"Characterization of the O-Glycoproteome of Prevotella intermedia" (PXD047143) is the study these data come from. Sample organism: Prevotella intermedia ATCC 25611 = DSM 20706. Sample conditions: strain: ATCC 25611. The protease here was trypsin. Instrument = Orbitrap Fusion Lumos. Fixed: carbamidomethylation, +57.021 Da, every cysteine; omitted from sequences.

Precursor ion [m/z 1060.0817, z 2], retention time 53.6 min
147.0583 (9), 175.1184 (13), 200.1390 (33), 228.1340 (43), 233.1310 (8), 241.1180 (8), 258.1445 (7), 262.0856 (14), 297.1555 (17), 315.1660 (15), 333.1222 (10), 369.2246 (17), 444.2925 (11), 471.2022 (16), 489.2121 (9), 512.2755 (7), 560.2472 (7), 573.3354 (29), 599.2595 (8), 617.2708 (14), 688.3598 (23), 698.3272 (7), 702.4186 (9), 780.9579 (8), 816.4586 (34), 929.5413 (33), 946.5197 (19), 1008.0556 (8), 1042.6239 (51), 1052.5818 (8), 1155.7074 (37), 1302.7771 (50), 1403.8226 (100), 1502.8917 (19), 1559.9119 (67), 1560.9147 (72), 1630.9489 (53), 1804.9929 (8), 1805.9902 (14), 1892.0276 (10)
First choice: unassigned